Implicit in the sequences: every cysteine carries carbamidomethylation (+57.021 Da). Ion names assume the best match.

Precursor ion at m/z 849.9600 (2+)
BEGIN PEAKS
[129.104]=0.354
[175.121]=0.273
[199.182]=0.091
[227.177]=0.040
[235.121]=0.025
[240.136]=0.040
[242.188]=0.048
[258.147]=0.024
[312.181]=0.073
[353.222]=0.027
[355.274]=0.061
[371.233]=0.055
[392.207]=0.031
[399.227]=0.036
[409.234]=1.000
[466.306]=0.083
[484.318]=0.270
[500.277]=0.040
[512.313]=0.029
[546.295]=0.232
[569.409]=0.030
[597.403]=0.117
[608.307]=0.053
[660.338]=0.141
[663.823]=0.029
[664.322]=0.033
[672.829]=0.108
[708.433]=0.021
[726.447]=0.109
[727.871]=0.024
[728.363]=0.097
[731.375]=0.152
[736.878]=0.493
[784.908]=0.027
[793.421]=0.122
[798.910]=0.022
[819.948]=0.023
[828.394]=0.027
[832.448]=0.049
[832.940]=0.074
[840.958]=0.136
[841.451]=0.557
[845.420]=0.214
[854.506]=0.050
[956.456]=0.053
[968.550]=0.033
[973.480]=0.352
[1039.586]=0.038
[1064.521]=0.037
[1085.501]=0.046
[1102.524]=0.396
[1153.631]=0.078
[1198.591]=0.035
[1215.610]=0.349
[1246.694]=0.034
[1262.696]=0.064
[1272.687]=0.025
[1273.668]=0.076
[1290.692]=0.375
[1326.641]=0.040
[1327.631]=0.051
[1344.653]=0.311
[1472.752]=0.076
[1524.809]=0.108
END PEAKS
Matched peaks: 175.121 (y1 +R) | 312.181 (y2 +H) | 409.234 (y3 +P) | 546.295 (y4 +H) | 660.338 (y5 +N) | 731.375 (y6 +A) | 845.420 (y7 +N) | 973.480 (y8 +Q) | 1102.524 (y9 +E) | 1215.610 (y10 +L) | 608.307 (y10++) | 1344.653 (y11 +E) | 672.829 (y11++) | 1472.752 (y12 +K) | 736.878 (y12++) | 793.421 (y13++ +L) | 227.177 (b2 +LL) | 355.274 (b3 +K) | 484.318 (b4 +E) | 597.403 (b5 +L) | 726.447 (b6 +E) | 854.506 (b7 +Q) | 968.550 (b8 +N) | 1039.586 (b9 +A) | 1153.631 (b10 +N) | 1290.692 (b11 +H) | 1524.809 (b13 +PH) | 392.207 (y3-NH3) | 828.394 (y7-NH3) | 956.456 (y8-NH3) | 1085.501 (y9-NH3) | 1198.591 (y10-NH3) | 1326.641 (y11-H2O) | 1327.631 (y11-NH3) | 663.823 (y11-H2O++) | 664.322 (y11-NH3++) | 727.871 (y12-H2O++) | 728.363 (y12-NH3++) | 784.908 (y13-NH3++) | 466.306 (b4-H2O) | 708.433 (b6-H2O) | 1272.687 (b11-H2O) | 1273.668 (b11-NH3) | 199.182 (a2) | 569.409 (a5) | 1262.696 (a11) | 840.958 (p-H2O++) | 841.451 (p-NH3++) | 235.121 (internal HP) | 240.136 (internal KE-H2O) | 242.188 (internal LK) | 258.147 (internal KE) | 353.222 (internal LKE-H2O) | 371.233 (internal LKE) | 500.277 (internal KELE)
Best match: LLKELEQNANHPHR
Chance of being right: 99%
Mods: none
Elemental formula: C73H119N25O22
Mass error: +5.5 ppm
Intensity explained: 92%
Cleavages seen: 13 of 13
Protein match: BAG family molecular chaperone regulator 5 (BAG5, Q9UL15)
Residues: 78-91
Residues whose order the peaks leave open: none

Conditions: Derived from Homo sapiens. Digestion: trypsin. Fragmentation was carried out by HCD.